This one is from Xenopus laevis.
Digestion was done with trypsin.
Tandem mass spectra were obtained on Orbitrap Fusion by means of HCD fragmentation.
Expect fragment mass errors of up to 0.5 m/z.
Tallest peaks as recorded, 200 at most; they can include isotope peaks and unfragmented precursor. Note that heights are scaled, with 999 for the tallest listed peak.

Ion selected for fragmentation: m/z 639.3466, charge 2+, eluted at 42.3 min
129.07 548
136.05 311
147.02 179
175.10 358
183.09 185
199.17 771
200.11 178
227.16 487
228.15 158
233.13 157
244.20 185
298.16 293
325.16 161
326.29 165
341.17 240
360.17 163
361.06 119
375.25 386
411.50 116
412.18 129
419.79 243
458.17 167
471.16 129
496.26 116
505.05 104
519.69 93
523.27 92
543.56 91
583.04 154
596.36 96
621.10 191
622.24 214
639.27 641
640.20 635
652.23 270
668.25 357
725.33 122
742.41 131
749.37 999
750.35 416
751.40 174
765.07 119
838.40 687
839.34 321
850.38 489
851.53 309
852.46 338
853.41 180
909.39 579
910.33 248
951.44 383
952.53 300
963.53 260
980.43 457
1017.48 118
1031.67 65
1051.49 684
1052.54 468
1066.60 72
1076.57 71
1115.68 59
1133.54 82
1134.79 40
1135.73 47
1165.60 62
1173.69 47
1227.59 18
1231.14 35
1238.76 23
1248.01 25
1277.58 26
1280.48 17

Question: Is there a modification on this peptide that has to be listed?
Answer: No reportable modification.

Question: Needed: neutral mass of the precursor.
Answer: Using (m/z − 1.00728) × 2, the mass is 1276.679 Da.

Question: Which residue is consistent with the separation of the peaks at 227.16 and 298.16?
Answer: Spacing 71.00 -> alanine (A), residue mass 71.04.

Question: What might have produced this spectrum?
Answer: LLAAGSQFDTVR - 0.99

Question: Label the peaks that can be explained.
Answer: y(1) at 175.10, a(2) at 199.17, b(2) at 227.16, b(3) at 298.16, a(4) at 341.17, y(3) at 375.25, y(11)++ at 583.04, y(7) at 852.46, y(7) isotope at 853.41, y(8) at 909.39, y(8) isotope at 910.33, y(9)-NH3 at 963.53, y(9) at 980.43, y(10) at 1051.49, y(10) isotope at 1052.54